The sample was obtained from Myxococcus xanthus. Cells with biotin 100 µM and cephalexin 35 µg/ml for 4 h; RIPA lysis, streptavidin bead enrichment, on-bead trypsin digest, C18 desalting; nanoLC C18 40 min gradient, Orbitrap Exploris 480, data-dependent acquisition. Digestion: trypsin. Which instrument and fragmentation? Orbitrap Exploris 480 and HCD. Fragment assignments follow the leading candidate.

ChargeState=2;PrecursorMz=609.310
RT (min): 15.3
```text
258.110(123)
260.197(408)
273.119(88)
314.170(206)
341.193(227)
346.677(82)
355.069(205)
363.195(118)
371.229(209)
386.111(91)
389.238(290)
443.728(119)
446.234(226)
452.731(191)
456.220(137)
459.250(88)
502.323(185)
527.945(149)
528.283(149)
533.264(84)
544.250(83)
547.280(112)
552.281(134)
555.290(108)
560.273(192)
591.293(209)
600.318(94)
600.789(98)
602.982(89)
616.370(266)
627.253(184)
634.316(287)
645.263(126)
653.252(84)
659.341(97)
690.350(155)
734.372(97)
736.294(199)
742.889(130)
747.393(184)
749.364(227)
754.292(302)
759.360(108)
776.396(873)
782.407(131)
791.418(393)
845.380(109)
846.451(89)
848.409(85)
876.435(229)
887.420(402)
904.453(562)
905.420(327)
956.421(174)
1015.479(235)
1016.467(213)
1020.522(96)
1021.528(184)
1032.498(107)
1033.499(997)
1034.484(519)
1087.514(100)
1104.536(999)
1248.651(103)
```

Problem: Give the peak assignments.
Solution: 260.197 = y2 +LK, 389.238 = y3 +E, 502.323 = y4 +L, 616.370 = y5 +N, 776.396 = y6 +C[Carbamidomethyl], 904.453 = y7 +Q, 452.731 = y7++, 1033.499 = y8 +E, 1104.536 = y9 +A, 314.170 = b3 +IAE, 371.229 = y3-H2O, 443.728 = y7-H2O++, 1015.479 = y8-H2O, 1016.467 = y8-NH3, 1087.514 = y9-NH3, 258.110 = int EQ

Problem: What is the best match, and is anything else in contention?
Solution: IAEQC[Carbamidomethyl]NLELK, probability 0.90

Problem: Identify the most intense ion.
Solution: You are looking at y9 at m/z 1104.536, which corresponds to the last 9 residues (AEQCNLELK), charge 1+.

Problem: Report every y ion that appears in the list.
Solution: y2, y3, y4, y5, y6, y7, y8 and y9.

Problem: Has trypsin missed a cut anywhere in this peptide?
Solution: None were missed.

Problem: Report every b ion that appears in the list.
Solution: b3.